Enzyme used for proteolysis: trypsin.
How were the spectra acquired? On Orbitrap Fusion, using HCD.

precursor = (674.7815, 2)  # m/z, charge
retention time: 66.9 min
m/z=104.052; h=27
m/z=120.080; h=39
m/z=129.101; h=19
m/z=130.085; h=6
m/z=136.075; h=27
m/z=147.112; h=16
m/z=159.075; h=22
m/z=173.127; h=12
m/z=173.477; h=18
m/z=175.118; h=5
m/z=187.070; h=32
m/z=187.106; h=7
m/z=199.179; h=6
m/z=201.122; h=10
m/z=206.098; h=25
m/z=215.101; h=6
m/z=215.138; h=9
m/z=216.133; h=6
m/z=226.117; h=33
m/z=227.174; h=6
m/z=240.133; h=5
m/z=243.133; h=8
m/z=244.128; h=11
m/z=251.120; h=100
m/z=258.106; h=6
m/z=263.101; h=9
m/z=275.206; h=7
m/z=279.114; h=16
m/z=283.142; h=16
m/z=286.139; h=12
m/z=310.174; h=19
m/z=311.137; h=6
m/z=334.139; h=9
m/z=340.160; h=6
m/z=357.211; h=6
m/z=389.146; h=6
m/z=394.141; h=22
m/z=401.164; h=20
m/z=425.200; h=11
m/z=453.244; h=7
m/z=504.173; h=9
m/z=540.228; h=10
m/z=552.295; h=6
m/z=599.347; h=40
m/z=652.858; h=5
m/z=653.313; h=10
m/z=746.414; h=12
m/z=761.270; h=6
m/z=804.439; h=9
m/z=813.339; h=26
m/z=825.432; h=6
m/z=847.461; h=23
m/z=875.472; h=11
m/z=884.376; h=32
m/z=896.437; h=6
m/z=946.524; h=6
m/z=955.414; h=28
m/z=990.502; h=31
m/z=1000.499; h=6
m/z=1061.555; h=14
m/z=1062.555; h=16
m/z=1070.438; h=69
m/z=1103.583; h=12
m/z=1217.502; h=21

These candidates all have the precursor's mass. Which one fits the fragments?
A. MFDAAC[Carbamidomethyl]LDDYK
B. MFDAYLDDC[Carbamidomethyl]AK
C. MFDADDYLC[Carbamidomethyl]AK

A; MFDAAC[Carbamidomethyl]LDDYK.

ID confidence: almost certain
Assigned peaks:
Imm-M: 104.052
Imm-F: 120.080
y1-18: 129.101
y1-17: 130.085
Imm-Y: 136.075
y1: 147.112
a2: 251.120
int(DAA): 258.106
int(FD): 263.101
b2: 279.114
y2: 310.174
int(FDA): 334.139
int(C[Carbamidomethyl]LD): 389.146
b3: 394.141
y3: 425.200
int(C[Carbamidomethyl]LDD): 504.173
y4: 540.228
y5: 653.313
y6: 813.339
y7: 884.376
y8: 955.414
y9: 1070.438
y10: 1217.502
Probably mixed in: DAVDVTFPQNIK (2+), giving b2 187.070, b3 286.139, b4 401.164, y5 599.347, y6 746.414, y7 847.461, y8 946.524, y9 1061.555